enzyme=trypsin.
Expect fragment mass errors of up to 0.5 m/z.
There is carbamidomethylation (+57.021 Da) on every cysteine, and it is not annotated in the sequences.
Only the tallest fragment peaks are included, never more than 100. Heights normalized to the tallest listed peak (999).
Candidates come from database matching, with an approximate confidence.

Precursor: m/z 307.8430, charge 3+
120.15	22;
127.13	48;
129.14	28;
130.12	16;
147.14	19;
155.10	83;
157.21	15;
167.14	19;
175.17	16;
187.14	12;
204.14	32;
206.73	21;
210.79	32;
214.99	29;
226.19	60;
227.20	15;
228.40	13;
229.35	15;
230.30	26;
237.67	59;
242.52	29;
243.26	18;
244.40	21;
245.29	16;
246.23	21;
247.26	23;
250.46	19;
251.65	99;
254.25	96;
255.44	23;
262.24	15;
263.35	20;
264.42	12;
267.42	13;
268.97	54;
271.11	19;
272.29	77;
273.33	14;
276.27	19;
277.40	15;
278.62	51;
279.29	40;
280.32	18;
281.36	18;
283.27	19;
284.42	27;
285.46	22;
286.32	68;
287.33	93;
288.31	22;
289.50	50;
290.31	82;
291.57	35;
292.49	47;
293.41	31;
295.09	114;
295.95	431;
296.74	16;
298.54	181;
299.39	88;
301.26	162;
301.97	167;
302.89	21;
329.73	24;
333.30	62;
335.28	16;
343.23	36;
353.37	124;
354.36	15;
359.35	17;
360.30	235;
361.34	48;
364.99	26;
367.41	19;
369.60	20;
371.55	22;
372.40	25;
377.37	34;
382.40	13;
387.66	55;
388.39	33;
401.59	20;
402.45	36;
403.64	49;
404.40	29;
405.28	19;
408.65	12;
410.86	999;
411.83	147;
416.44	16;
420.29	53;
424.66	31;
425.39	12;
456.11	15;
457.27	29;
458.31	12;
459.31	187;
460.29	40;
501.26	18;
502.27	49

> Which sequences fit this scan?
FRPTSSVK, confident

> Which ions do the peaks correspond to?
301.97: precursor-H2O+++, 295.09: b5++, 251.65: b4++, 333.30: y3+, 420.29: y4+, 502.27: b4+, 246.23: y2+

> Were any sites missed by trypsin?
No, none.